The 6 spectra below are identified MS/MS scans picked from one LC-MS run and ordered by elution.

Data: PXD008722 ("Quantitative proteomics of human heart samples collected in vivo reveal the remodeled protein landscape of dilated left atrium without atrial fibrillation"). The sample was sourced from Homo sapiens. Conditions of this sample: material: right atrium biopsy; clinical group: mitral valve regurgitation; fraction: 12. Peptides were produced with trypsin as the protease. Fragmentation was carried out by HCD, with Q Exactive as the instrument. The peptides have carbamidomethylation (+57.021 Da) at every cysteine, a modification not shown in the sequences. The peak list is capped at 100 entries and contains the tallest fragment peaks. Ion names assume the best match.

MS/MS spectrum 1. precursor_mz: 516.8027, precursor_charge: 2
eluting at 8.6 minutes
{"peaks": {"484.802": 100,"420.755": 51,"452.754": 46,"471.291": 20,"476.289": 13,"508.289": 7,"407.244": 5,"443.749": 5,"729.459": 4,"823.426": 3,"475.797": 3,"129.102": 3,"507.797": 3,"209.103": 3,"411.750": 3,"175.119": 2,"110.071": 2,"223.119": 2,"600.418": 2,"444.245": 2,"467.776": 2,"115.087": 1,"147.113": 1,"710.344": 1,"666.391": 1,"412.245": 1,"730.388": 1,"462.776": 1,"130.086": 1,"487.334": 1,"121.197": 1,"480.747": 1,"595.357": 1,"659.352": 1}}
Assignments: 147.113: y1, 487.334: y4, 600.418: y5, 729.459: y6, 659.352: b5, 730.388: b6, 443.749: b7^2, 129.102: y1-18, 130.086: y1-17, 595.357: b5-64, 666.391: b6-64, 484.802: parent-64^2, 507.797: parent-18^2, 508.289: parent-17^2
Proposed sequence: M[+15.9949]RELLARK
Match probability: 90%

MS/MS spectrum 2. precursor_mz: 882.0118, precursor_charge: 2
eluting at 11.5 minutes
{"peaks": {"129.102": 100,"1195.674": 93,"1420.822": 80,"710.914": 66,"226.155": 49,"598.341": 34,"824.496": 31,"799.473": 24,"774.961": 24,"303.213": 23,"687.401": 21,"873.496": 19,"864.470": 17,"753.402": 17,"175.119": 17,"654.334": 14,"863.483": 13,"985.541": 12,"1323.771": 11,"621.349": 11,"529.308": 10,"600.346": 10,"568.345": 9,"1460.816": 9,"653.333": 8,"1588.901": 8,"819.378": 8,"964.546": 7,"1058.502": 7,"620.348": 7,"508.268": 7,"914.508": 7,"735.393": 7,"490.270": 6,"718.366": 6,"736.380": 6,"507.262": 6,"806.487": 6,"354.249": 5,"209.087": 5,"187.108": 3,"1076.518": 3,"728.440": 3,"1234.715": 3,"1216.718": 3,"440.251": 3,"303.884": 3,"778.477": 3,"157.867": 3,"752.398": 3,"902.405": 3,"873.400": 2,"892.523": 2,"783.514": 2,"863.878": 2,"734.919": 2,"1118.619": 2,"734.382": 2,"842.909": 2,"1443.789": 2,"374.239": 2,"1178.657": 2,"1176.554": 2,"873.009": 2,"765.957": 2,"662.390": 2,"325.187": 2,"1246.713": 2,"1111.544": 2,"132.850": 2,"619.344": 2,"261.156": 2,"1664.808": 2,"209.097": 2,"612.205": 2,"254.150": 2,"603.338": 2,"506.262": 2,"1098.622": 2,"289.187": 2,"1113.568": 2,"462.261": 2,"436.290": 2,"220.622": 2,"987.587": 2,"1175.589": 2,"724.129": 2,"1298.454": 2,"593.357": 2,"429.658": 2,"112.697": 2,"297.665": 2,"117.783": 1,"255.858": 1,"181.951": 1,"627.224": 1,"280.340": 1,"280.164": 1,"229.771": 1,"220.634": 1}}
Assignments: 175.119: y1, 303.213: y2, 529.308: y4, 600.346: y5, 728.440: y6, 799.473: y7, 914.508: y8, 985.541: y9, 1098.622: y10, 1195.674: y11, 598.341: y11^2, 1323.771: y12, 662.390: y12^2, 1420.822: y13, 710.914: y13^2, 774.961: y14^2, 824.496: y15^2, 440.251: b4, 568.345: b5, 778.477: b7, 964.546: b9, 1234.715: b12, 1460.816: b14, 1588.901: b15, 1178.657: y11-17, 765.957: y14-18^2, 325.187: b3-18, 1443.789: b14-17, 187.108: a2, 873.009: parent-18^2, 873.496: parent-17^2, 226.155: internal-KP, 354.249: internal-KPK, 436.290: internal-PKPI
Proposed sequence: DVKPKPIADAKAPEKR
Match probability: 99%

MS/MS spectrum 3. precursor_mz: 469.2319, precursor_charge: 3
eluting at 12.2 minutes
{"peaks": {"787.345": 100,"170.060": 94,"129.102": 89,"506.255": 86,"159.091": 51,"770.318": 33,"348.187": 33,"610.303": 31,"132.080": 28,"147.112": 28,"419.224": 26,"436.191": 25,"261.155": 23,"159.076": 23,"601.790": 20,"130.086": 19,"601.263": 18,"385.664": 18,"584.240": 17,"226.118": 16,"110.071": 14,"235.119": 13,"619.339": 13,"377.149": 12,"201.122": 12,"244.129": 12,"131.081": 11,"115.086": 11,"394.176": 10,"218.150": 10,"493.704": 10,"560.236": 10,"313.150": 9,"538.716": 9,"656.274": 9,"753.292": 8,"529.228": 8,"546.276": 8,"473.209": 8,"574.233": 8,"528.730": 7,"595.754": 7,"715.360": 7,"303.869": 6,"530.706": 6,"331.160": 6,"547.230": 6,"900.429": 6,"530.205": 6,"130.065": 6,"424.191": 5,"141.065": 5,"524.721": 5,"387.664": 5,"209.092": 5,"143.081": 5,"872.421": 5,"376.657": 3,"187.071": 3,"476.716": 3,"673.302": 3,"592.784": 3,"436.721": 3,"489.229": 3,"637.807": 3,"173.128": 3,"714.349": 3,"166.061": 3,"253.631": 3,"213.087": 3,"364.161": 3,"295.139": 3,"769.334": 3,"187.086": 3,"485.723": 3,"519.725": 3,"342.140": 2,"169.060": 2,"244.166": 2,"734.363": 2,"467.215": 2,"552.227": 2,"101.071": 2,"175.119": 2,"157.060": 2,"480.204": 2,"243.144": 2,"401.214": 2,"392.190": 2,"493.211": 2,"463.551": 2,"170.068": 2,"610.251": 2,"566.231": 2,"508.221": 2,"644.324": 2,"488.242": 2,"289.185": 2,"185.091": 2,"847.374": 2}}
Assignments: 147.112: y1, 261.155: y2, 131.081: y2^2, 348.187: y3, 419.224: y4, 506.255: y5, 253.631: y5^2, 619.339: y6, 734.363: y7, 546.276: y11^2, 610.303: y12^2, 787.345: b7, 394.176: b7^2, 900.429: b8, 129.102: y1-18, 130.086: y1-17, 243.144: y2-18, 244.129: y2-17, 331.160: y3-17, 401.214: y4-18, 488.242: y5-18, 489.229: y5-17, 601.790: y12-17^2, 769.334: b7-18, 770.318: b7-17, 385.664: b7-17^2, 485.723: b9-17^2, 463.551: parent-17^3, 141.065: internal-SA-18, 159.076: internal-SA, 173.128: internal-IS-28, 201.122: internal-IS, 101.071: Imm-Q, 159.091: Imm-W
Proposed sequence: WQRGGSDISASNK
Match probability: 99%

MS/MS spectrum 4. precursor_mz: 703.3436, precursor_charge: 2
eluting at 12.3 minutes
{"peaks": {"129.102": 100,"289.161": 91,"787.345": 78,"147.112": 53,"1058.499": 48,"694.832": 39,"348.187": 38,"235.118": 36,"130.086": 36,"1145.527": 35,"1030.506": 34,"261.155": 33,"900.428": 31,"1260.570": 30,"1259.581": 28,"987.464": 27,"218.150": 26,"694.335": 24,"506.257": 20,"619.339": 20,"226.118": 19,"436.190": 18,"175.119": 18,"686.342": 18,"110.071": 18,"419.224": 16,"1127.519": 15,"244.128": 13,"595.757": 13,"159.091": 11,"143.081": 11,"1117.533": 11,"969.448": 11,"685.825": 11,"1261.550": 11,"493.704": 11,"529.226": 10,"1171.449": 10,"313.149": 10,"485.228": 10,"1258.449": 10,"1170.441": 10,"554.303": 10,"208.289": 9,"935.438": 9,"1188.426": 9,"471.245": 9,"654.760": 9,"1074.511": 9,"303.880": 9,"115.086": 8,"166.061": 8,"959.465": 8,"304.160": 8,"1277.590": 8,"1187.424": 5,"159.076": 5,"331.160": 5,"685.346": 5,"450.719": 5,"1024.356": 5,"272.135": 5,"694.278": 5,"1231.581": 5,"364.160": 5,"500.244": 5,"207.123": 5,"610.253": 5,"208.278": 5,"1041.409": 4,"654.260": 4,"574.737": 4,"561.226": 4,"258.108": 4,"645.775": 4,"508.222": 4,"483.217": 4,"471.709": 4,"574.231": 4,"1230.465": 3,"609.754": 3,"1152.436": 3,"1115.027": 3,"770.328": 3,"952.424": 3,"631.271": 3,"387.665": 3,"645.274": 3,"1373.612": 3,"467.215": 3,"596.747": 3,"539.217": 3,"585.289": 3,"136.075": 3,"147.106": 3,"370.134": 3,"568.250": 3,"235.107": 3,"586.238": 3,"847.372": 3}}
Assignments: 147.112: y1, 261.155: y2, 348.187: y3, 419.224: y4, 506.257: y5, 619.339: y6, 935.438: y10, 471.245: b3, 585.289: b5, 787.345: b7, 900.428: b8, 450.719: b8^2, 987.464: b9, 1058.499: b10, 1145.527: b11, 1259.581: b12, 129.102: y1-18, 130.086: y1-17, 244.128: y2-17, 331.160: y3-17, 1074.511: y11-17, 969.448: b9-18, 485.228: b9-18^2, 1127.519: b11-18, 959.465: a9, 1030.506: a10, 1117.533: a11, 1231.581: a12, 694.335: parent-18^2, 694.832: parent-17^2, 159.076: internal-SA, 159.091: Imm-W
Proposed sequence: WQRGGSDISASNK
Match probability: 99%

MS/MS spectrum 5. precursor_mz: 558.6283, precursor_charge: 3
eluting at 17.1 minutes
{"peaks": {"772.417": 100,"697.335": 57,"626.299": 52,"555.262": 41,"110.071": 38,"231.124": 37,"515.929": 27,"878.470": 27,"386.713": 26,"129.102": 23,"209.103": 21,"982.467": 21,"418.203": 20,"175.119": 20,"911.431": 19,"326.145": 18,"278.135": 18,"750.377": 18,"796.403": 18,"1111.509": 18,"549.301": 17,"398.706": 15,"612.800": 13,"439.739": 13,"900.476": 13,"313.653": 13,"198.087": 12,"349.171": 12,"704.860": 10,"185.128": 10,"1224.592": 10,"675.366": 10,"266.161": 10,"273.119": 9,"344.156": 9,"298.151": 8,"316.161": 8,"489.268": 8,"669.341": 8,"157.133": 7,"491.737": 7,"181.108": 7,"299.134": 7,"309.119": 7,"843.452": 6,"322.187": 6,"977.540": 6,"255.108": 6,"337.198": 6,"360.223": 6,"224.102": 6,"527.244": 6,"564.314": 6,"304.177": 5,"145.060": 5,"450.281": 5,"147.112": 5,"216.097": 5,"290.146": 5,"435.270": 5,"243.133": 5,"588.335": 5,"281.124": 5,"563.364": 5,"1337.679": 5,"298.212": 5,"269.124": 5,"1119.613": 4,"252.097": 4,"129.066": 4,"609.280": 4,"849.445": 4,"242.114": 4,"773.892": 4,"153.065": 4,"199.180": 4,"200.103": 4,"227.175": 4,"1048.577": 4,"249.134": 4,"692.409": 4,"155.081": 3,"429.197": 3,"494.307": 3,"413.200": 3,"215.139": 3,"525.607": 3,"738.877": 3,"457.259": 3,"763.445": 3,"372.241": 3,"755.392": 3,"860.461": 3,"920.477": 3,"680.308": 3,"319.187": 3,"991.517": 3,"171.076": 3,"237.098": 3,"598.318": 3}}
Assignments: 175.119: y1, 290.146: y2, 418.203: y3, 555.262: y4, 278.135: y4^2, 626.299: y5, 313.653: y5^2, 697.335: y6, 349.171: y6^2, 796.403: y7, 398.706: y7^2, 911.431: y8, 982.467: y9, 491.737: y9^2, 1111.509: y10, 1224.592: y11, 612.800: y11^2, 1337.679: y12, 669.341: y12^2, 704.860: y13^2, 515.929: y14^3, 266.161: b2, 337.198: b3, 450.281: b4, 563.364: b5, 692.409: b6, 763.445: b7, 878.470: b8, 439.739: b8^2, 977.540: b9, 489.268: b9^2, 1048.577: b10, 1119.613: b11, 750.377: b14^2, 273.119: y2-17, 680.308: y6-17, 249.134: b2-17, 319.187: b3-18, 860.461: b8-18, 157.133: internal-AL-28, 181.108: internal-HA-28, 185.128: internal-AL, 199.180: internal-LL-28, 209.103: internal-HA, 215.139: internal-LE-28, 227.175: internal-LL, 243.133: internal-LE, 298.212: internal-ALL, 322.187: internal-HAL, 429.197: internal-LEAD, 435.270: internal-HALL, 110.071: Imm-H
Proposed sequence: KHALLEADVAAHQDR
Match probability: 99%

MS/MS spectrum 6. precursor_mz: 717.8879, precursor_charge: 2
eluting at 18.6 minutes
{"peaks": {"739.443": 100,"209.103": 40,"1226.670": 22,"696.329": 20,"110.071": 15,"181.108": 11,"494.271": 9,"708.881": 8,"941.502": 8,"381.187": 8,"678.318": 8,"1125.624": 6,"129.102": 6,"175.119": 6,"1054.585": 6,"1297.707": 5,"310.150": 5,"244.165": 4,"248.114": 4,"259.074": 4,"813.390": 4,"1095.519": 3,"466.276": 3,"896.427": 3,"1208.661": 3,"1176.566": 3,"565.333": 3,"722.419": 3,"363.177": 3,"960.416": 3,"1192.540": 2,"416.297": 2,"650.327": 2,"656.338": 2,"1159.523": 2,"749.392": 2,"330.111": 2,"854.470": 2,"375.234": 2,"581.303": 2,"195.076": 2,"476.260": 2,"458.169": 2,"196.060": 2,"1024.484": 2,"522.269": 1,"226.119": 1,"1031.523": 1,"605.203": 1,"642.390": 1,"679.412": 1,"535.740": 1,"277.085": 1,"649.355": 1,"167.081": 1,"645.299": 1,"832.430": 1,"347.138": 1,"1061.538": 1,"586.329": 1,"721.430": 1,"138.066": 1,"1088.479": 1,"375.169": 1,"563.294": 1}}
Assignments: 175.119: y1, 416.297: y3, 642.390: y5, 739.443: y6, 854.470: y7, 941.502: y8, 1054.585: y9, 1125.624: y10, 1226.670: y11, 1297.707: y12, 649.355: y12^2, 209.103: b2, 310.150: b3, 381.187: b4, 494.271: b5, 581.303: b6, 696.329: b7, 721.430: y6-18, 722.419: y6-17, 1208.661: y11-18, 363.177: b4-18, 476.260: b5-18, 563.294: b6-18, 678.318: b7-18, 181.108: a2, 466.276: a5, 708.881: parent-18^2, 565.333: internal-PPELK, 110.071: Imm-H
Proposed sequence: HATAISDPPELKR
Match probability: 99%